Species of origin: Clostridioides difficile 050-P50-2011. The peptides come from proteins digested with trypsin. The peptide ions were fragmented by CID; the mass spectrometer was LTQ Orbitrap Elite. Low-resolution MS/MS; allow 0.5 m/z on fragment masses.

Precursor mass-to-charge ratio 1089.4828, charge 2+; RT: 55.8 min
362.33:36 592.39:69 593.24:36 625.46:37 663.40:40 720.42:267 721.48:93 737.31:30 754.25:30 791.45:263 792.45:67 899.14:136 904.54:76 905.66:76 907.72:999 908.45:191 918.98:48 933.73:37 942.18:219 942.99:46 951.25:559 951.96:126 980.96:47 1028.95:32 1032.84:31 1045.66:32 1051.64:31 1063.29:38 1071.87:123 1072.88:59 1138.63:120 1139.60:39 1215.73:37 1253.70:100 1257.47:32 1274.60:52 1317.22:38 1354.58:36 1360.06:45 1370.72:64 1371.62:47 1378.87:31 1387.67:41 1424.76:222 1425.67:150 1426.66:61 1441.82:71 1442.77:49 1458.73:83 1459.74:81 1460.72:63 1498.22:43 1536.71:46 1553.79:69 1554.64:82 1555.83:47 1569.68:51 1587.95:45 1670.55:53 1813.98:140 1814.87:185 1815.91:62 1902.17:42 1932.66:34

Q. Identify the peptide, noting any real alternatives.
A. NYSPYEGNDSFLAGATENTK
Match confidence: confident, 99%

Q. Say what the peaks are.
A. y3 362.33; y5 592.39; y5 isotope 593.24; b5 625.46; y6 663.40; y7 720.42; y7 isotope 721.48; b6-17 737.31; b6 754.25; y8 791.45; y8 isotope 792.45; y9 904.54; y17^2+ 907.72; b8-17 908.45; y18-18^2+ 942.18; y18^2+ 951.25; y10 1051.64; y11 1138.63; y11 isotope 1139.60; y12 1253.70; b11-17 1257.47; b11 1274.60; b12-17 1370.72; b12-17 isotope 1371.62; b12 1387.67; y14 1424.76; y14 isotope 1425.67; b13-17 1441.82; b13-17 isotope 1442.77; b13 1458.73; b13 isotope 1459.74; y15-17 1536.71; y15 1553.79; y15 isotope 1554.64; b15-17 1569.68; y17 1813.98; y17 isotope 1814.87

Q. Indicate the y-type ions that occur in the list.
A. y3, y5, y6, y7, y8, y9, y10, y11, y12, y14, y15, y17 and y18.

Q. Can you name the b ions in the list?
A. b5, b6, b11, b12 and b13.

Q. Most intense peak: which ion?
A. The peak at m/z 907.72 belongs to y17^2+, i.e. the last 17 residues (PYEGNDSFLAGATENTK), charge 2+.

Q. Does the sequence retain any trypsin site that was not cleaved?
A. No missed sites.